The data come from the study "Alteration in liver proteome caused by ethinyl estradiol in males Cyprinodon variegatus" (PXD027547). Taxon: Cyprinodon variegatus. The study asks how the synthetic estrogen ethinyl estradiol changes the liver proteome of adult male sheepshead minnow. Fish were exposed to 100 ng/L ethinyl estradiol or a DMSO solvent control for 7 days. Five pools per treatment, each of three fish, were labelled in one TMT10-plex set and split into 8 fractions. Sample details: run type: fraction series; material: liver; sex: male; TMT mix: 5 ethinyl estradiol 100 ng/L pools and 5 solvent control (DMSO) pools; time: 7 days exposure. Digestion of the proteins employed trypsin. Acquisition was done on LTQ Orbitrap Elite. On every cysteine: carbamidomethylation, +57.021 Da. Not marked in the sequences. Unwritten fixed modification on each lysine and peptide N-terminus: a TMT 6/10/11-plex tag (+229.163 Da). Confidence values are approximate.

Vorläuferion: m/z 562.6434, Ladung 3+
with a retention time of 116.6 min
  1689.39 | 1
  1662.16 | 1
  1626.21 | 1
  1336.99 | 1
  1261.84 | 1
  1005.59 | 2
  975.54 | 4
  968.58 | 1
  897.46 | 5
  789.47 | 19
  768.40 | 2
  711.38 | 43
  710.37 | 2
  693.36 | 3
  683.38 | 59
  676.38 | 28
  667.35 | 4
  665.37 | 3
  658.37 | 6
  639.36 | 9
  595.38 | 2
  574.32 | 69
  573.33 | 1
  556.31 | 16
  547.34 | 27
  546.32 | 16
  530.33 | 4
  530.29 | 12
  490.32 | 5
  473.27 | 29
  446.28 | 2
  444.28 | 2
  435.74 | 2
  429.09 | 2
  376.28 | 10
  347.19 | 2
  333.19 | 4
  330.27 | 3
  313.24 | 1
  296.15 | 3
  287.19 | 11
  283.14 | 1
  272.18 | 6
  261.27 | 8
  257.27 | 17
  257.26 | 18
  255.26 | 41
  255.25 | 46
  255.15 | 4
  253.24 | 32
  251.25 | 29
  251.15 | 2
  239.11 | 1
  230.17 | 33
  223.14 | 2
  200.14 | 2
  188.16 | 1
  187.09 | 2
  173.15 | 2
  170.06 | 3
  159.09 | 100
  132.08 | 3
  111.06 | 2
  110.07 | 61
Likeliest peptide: GWTHWLEGNK (99%)
Modified residues: only the fixed ones
Chemical formula: C73[13C]8H118N18[15N]2O19
Matched intensity: 66%
Cleavages seen: 9 of 9
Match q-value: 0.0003
Organism: Cyprinodon variegatus
Precursor neutral mass: 1684.908 Da
Annotation: 159.09 is imm W, 574.32 is b(3), 110.07 is imm H, 683.38 is a(4), 711.38 is b(4), 230.17 is cleaved tag, 473.27 is b(2), 676.38 is y(4), 547.34 is y(3), 789.47 is y(5), 546.32 is a(3), 556.31 is b(3)-H2O, 287.19 is b(1), 376.28 is y(1), 658.37 is y(4)-H2O, 897.46 is b(5), 490.32 is y(2), 975.54 is y(6), 693.36 is b(4)-H2O, 347.19 is b(4)-H2O++, 239.11 is internal TH